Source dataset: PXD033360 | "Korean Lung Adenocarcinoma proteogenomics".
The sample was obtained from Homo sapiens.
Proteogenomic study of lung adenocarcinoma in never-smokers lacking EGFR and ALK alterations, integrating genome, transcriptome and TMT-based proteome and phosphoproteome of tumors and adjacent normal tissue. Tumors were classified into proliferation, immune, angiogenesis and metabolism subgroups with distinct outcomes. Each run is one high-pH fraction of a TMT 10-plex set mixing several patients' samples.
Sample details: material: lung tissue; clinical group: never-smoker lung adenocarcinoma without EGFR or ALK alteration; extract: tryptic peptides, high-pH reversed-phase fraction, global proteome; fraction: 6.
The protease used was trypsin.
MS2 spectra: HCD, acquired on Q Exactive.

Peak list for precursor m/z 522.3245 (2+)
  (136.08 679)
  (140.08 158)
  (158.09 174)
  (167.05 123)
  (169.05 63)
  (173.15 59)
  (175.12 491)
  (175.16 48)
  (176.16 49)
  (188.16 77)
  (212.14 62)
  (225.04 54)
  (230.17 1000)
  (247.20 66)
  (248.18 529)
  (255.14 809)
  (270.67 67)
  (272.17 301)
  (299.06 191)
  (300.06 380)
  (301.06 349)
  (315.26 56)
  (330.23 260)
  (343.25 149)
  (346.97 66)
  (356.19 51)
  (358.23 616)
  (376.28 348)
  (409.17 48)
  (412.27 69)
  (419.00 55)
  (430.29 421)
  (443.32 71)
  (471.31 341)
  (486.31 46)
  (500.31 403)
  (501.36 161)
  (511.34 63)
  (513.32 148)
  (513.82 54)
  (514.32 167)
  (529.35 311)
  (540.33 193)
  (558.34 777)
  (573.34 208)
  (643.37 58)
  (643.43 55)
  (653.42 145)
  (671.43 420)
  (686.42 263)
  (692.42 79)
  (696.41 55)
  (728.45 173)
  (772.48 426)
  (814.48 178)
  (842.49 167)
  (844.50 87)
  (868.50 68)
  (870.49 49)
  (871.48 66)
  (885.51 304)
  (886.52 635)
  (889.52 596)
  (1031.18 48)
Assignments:
y1	175.12
y2	272.17
y4	486.31
y5	573.34
y6	686.42
b1	358.23
b2	471.31
b3	558.34
b4	671.43
b5	772.48
y1-NH3	158.09
y2-NH3	255.14
y3-NH3	356.19
b3-H2O	540.33
b4-H2O	653.42
a1	330.23
a2	443.32
a4	643.43
prec-H2O++	513.32
prec-NH3++	513.82
tag ion	230.17
Sequence: [TMT6plex]-QLSLTPR
Probability: 99%
Next best: -
Precursor mass error: +0.6 ppm; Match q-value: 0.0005; Species: Homo sapiens; Neutral mass: 1042.634 Da